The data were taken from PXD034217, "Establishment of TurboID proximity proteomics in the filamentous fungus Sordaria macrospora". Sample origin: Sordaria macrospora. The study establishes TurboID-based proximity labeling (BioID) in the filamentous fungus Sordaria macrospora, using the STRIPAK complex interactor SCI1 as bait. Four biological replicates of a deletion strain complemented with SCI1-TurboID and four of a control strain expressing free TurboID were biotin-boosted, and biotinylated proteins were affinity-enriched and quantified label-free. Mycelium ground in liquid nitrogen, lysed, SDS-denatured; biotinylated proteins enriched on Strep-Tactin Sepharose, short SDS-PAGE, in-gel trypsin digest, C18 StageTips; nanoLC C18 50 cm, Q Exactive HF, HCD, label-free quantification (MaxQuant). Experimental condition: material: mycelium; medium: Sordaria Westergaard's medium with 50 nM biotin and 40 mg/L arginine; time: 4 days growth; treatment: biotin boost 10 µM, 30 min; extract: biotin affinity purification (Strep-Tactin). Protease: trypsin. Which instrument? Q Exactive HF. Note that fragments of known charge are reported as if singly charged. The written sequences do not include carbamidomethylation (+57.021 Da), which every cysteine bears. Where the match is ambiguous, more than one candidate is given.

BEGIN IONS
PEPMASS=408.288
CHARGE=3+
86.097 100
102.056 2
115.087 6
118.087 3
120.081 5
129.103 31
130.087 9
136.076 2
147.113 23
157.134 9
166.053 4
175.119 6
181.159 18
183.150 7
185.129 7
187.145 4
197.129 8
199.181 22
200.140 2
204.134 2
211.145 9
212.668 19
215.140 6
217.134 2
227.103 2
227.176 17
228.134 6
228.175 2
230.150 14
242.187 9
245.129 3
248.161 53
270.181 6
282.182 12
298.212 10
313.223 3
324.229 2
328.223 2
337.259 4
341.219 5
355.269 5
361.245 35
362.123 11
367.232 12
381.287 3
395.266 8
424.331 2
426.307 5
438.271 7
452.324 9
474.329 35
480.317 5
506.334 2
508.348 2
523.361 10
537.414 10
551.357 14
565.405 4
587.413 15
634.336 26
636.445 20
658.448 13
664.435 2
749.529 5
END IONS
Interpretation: LKLPLAIIITK (0.99)
Chemical formula: C60H111N13O13; Calculated monoisotopic mass: 1221.8424 Da; Cleavages seen: 9 of 10; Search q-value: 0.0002; Organism: Sordaria macrospora; Neutral mass: 1221.842 Da
Marked peaks: 86.10 (immonium L/I); 129.10 (y1-H2O); 130.09 (y1-NH3); 147.11 (y1); 157.13 (int LA-CO); 183.15 (int LP-CO); 185.13 (int LA); 187.15 (int IT-CO); 197.13 (int IT-H2O); 199.18 (int II-CO); 211.15 (int LP); 215.14 (int IT); 227.18 (int II); 230.15 (y2-H2O); 242.19 (b2); 248.16 (y2); 282.18 (int PLA); 298.21 (int LAI); 324.23 (int LPL); 328.22 (int IIT); 337.26 (b3-H2O); 355.27 (b3); 361.25 (y3); 395.27 (int LPLA); 424.33 (a4); 452.32 (b4); 474.33 (y4); 508.35 (int PLAII); 537.41 (a5); 565.41 (b5); 587.41 (y5); 636.45 (b6); 658.45 (y6); 749.53 (b7)